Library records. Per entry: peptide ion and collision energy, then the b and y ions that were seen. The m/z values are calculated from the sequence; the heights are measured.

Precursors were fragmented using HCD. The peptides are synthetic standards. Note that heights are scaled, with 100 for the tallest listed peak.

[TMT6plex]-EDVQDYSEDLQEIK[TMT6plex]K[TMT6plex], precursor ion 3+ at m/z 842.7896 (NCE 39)
474.2397, 100 <b2>; 816.3937, 68 <b5>; 608.9051, 40 <y6²⁺>; 376.2757, 37 <y1>; 573.3082, 31 <b3>
359.2128, 27 <b1>; 701.3668, 23 <b4>; 733.5336, 22 <y2>; 1310.5586, 17 <b9>; 423.8125, 15 <y3²⁺>
979.4570, 13 <b6>; 855.9875, 12 <y10²⁺>; 846.6177, 11 <y3>; 975.6603, 11 <y4>; 552.3631, 10 <y5²⁺>
488.3338, 9 <y4²⁺>; 666.4186, 8 <y7²⁺>; 774.4559, 8 <y9²⁺>; 367.2704, 7 <y2²⁺>; 1103.7189, 6 <y5>
1066.4890, 4 <b7>; 730.9399, 3 <y8²⁺>; 913.5010, 3 <y11²⁺>; 977.5303, 3 <y12²⁺>; 1027.0646, 3 <y13²⁺>
1076.0465, 3 <b14²⁺>; 1195.5316, 3 <b8>; 1216.8030, 3 <y6>; 1084.5780, 2 <y14²⁺>; 1331.8298, 2 <y7>
1423.6426, 2 <b10>; 1547.9045, 1 <y9>

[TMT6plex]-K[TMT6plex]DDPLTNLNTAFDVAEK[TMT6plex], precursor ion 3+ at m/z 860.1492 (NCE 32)
409.2446, 100 <b3²⁺>; 621.8583, 49 <b7²⁺>; 576.3555, 42 <y3>; 735.4219, 40 <b9²⁺>; 678.4004, 39 <b8²⁺>
937.5192, 38 <y6>; 790.4508, 33 <y5>; 785.9457, 29 <b10²⁺>; 675.4238, 27 <y4>; 817.4820, 25 <b3>
952.5119, 25 <b13²⁺>; 821.4642, 23 <b11²⁺>; 1008.5563, 23 <y7>; 376.2757, 20 <y1>; 505.3183, 19 <y2>
1223.6470, 16 <y9>; 1109.6040, 14 <y8>; 351.7312, 13 <b2²⁺>; 514.3130, 13 <b5²⁺>; 564.8369, 12 <b6²⁺>
894.9985, 8 <b12²⁺>; 1002.0461, 7 <b14²⁺>; 702.4550, 6 <b2>; 1027.6188, 6 <b5>; 1242.7095, 5 <b7>
1761.9584, 5 <y14>; 457.7710, 3 <b4²⁺>; 1037.5647, 3 <b15²⁺>; 1128.6665, 3 <b6>; 1336.7310, 3 <y10>
1355.7935, 3 <b8>; 881.4828, 2 <y14²⁺>; 1450.7739, 2 <y11>; 1469.8364, 2 <b9>; 1551.8217, 2 <y12>
587.4281, 1 <b1>; 1102.0859, 1 <b16²⁺>

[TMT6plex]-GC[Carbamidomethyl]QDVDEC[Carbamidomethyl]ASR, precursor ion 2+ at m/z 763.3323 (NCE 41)
690.3079, 100 <b4>; 622.2614, 97 <y5>; 904.4032, 70 <b6>; 175.1190, 48 <y1>; 836.3567, 39 <y7>
493.2188, 35 <y4>; 1033.4458, 22 <b7>; 287.1917, 19 <b1>; 789.3763, 19 <b5>; 447.2223, 18 <b2>
575.2809, 15 <b3>; 737.2883, 11 <y6>; 262.1510, 10 <y2>; 333.1881, 10 <y3>; 951.3836, 9 <y8>
476.1955, 8 <y8²⁺>; 1193.4764, 5 <b8>; 1239.4729, 5 <y10>; 1079.4423, 4 <y9>